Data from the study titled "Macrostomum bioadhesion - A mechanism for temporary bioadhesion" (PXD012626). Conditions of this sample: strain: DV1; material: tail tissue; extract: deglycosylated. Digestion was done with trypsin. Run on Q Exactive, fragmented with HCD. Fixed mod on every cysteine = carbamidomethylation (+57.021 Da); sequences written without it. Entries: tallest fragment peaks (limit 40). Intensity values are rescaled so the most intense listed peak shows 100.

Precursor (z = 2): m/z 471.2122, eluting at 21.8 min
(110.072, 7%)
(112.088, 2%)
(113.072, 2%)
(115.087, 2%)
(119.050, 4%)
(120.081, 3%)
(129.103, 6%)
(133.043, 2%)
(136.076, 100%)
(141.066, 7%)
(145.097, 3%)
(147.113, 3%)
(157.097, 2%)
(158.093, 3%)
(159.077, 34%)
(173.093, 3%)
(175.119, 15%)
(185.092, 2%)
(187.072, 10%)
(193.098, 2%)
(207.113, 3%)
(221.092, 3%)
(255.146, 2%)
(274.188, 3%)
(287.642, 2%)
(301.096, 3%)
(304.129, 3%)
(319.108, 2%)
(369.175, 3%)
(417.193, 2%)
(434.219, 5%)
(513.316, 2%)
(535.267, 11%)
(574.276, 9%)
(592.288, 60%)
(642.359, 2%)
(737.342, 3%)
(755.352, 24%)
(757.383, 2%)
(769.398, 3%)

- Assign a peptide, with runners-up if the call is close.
  1) DAYGTCVR (99%)

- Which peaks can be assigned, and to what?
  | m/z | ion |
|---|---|
| 175.119 | y1 |
| 274.188 | y2 |
| 434.219 | y3 |
| 535.267 | y4 |
| 592.288 | y5 |
| 755.352 | y6 |
| 187.072 | b2 |
| 158.093 | y1-NH3 |
| 417.193 | y3-NH3 |
| 574.276 | y5-H2O |
| 287.642 | y5-H2O++ |
| 737.342 | y6-H2O |
| 369.175 | y6-H2O++ |
| 159.077 | a2 |
| 193.098 | internal-YG-CO |
| 221.092 | internal-YG |
| 301.096 | internal-GTC-H2O |
| 319.108 | internal-GTC |
| 112.088 | R-NH3 immonium |
| 133.043 | C(cam) immonium |
| 136.076 | Y immonium |

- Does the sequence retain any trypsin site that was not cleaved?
  None were missed.

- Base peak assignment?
  Peak m/z 136.076 -> Y immonium: the immonium ion of tyrosine.

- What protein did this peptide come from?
  SCO-spondin (BOX15_Mlig000138g1, A0A267FNX5), residues 963 to 970 (other genes whose proteins hold it: 3).

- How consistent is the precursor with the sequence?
  Calculation gives m/z 471.2109, hence an error of +2.7 ppm.